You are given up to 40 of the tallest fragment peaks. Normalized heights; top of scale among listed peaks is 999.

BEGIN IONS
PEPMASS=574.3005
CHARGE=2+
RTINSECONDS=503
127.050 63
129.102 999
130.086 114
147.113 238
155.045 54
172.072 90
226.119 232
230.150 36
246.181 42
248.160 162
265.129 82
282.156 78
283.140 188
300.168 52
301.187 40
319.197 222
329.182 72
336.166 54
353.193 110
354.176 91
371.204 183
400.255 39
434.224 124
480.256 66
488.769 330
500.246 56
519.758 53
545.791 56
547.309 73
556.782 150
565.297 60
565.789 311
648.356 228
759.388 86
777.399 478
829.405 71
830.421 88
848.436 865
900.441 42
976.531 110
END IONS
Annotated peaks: 147.113 [y1] | 248.160 [y2] | 319.197 [y3] | 434.224 [y4] | 547.309 [y5] | 648.356 [y6] | 777.399 [y7] | 848.436 [y8] | 976.531 [y9] | 488.769 [y9 2+] | 545.791 [y10 2+] | 172.072 [b2] | 300.168 [b3] | 371.204 [b4] | 500.246 [b5] | 829.405 [b8] | 900.441 [b9] | 129.102 [y1-H2O] | 130.086 [y1-NH3] | 230.150 [y2-H2O] | 301.187 [y3-H2O] | 759.388 [y7-H2O] | 830.421 [y8-H2O] | 480.256 [y9-NH3 2+] | 155.045 [b2-NH3] | 282.156 [b3-H2O] | 283.140 [b3-NH3] | 353.193 [b4-H2O] | 354.176 [b4-NH3] | 565.297 [precursor-H2O 2+] | 565.789 [precursor-NH3 2+] | 329.182 [int. KAE]
Sequences that fit:
1. GNKAETLDATK (confident)
Error: -1.4 ppm
Matched intensity: 89%
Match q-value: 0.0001
Protein: Phosphate-binding protein (pstS, A0ABY3H6U9)
Precursor neutral mass: 1146.586 Da

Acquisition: Enzyme: trypsin. Measured on Orbitrap Exploris 480 (HCD).